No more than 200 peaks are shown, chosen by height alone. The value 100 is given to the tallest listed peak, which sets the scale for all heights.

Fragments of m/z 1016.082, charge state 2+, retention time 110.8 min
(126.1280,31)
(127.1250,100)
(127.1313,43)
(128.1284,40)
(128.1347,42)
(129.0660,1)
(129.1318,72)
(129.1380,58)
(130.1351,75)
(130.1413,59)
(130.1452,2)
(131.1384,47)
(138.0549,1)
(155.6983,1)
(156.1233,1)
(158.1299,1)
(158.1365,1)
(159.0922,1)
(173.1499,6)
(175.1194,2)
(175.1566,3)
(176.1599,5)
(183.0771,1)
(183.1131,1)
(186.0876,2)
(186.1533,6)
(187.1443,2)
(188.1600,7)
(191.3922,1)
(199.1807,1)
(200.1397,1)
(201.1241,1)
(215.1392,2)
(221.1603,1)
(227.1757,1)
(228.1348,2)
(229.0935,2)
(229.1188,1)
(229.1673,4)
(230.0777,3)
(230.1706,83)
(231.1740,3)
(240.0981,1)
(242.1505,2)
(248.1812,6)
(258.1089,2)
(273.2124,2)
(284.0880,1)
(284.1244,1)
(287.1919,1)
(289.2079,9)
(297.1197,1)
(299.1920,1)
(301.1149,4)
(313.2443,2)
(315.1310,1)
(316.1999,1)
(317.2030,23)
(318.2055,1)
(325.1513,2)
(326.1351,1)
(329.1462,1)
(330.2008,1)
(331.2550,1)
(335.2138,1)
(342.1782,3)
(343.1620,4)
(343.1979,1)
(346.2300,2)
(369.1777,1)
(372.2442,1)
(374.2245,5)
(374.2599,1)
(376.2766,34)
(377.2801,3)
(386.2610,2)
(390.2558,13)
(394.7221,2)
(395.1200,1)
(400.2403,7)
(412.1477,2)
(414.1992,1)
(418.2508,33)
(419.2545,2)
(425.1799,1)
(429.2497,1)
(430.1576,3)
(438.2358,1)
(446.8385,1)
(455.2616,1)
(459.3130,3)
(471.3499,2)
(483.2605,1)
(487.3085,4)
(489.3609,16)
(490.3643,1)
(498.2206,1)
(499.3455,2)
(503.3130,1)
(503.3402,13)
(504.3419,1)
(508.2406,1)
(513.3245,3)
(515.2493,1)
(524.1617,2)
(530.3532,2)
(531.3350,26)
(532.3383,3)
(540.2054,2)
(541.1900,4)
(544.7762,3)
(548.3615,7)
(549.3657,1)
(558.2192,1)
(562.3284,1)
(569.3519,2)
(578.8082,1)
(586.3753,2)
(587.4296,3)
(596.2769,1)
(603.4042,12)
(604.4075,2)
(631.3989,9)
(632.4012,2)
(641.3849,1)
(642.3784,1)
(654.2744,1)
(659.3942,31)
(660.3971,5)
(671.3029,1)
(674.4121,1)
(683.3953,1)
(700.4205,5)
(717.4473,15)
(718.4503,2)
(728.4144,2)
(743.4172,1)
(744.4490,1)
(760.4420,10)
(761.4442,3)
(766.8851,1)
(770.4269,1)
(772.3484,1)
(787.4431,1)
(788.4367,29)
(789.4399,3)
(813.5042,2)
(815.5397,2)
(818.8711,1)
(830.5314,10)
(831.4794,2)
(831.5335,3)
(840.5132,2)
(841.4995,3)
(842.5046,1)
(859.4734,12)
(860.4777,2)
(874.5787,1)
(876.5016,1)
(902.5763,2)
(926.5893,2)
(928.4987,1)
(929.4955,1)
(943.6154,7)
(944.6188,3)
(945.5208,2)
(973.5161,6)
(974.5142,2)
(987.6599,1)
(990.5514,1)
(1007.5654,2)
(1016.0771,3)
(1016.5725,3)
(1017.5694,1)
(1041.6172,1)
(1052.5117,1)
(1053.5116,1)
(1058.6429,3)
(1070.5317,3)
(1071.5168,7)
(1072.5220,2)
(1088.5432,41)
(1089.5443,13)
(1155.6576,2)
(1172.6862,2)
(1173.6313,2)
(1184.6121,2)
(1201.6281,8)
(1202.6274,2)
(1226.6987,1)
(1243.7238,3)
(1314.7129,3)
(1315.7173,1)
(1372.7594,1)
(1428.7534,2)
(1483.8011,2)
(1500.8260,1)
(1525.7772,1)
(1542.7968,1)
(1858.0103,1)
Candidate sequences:
1. (+229.16)-STLQEANDILNNLK(+229.16)	99%
Modified residues: a TMT 6/10/11-plex tag on the N-terminus and a TMT 6/10/11-plex tag on K14
Theoretical neutral mass: 2030.1414 Da
Matched intensity: 88%
Backbone bonds with an ion: 13 of 13
Protein match: Laminin subunit gamma-1 (Lamc1, P02468)
Taxon: Mus musculus
Neutral mass: 2030.149 Da
Stretches of unproven order: none
Peak identities:
m/z 127.13: reporter ion
m/z 230.17: cleaved tag
m/z 130.14: reporter ion
m/z 129.13: reporter ion
m/z 130.14: reporter ion
m/z 129.14: reporter ion
m/z 131.14: reporter ion
m/z 127.13: reporter ion
m/z 128.13: reporter ion
m/z 1088.54: b8
m/z 128.13: reporter ion
m/z 376.28: y1
m/z 418.25: b2
m/z 126.13: reporter ion
m/z 659.39: b4
m/z 788.44: b5
m/z 531.34: b3
m/z 317.20: b1
m/z 489.36: y2
m/z 717.45: y4
m/z 390.26: a2
m/z 503.34: a3
m/z 1089.54: b8 isotope
m/z 603.40: y3
m/z 859.47: b6
m/z 830.53: y5
m/z 760.44: a5
m/z 289.21: a1
m/z 631.40: a4
m/z 1201.63: b9
m/z 943.62: y6
m/z 400.24: b2-H2O
m/z 1071.52: b8-NH3
m/z 973.52: b7
m/z 660.40: b4 isotope
m/z 700.42: y4-NH3
m/z 343.16: internal NDI
m/z 301.11: internal AND
m/z 1070.53: b8-H2O
m/z 230.08: internal ND
m/z 789.44: b5 isotope
m/z 532.34: b3 isotope
m/z 231.17: cleaved tag isotope
m/z 342.18: internal LNN
m/z 377.28: y1 isotope
m/z 1016.08: prec++
m/z 1314.71: b10
m/z 1243.72: y9
m/z 430.16: internal EAND
m/z 761.44: a5 isotope
m/z 513.32: b3-H2O
m/z 1058.64: y7
m/z 831.53: y5 isotope
m/z 1016.57: prec++ isotope
m/z 944.62: y6 isotope
m/z 1173.63: a9
m/z 831.48: a6
m/z 1202.63: b9 isotope
m/z 419.25: b2 isotope
m/z 813.50: y5-NH3
m/z 187.14: internal TL-CO
m/z 974.51: b7 isotope
m/z 718.45: y4 isotope
m/z 1155.66: y8-NH3
m/z 1007.57: prec-NH3++
m/z 186.09: internal AN
m/z 632.40: a4 isotope
m/z 1172.69: y8
m/z 242.15: internal LQ
m/z 228.13: internal LN
m/z 860.48: b6 isotope
m/z 130.15: reporter ion
m/z 258.11: internal QE
m/z 604.41: y3 isotope
m/z 229.09: internal NN
m/z 1184.61: b9-NH3
m/z 1072.52: b8-NH3 isotope
m/z 945.52: a7
m/z 1428.75: b11
m/z 586.38: y3-NH3
m/z 926.59: y6-NH3
m/z 1483.80: y11-NH3
m/z 215.14: internal TL
m/z 471.35: y2-H2O
m/z 641.38: b4-H2O
m/z 201.12: internal DI-CO
m/z 343.20: internal TLQ
m/z 1315.72: b10 isotope
m/z 229.12: internal DI
m/z 455.26: internal ILNN
m/z 297.12: internal EAN-H2O
m/z 329.15: internal QEA
m/z 770.43: b5-H2O
m/z 1041.62: y7-NH3
m/z 504.34: a3 isotope
m/z 318.21: b1 isotope
m/z 1500.83: y11
m/z 1372.76: y10
m/z 414.20: internal ANDI
m/z 315.13: internal EAN
m/z 490.36: y2 isotope
m/z 1542.80: b12
m/z 1525.78: b12-NH3
m/z 1226.70: y9-NH3
m/z 200.14: internal LN-CO
m/z 227.18: internal IL
m/z 199.18: internal IL-CO
m/z 240.10: internal QE-H2O

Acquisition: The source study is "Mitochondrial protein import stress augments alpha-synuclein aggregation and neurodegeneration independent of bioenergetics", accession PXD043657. Origin (species): Mus musculus. Conditions of this sample: material: spinal cord, Triton X-100 insoluble fraction; extract: 0.5% Triton X-100 insoluble fraction. The protease here was trypsin. Which instrument? Orbitrap Fusion Lumos.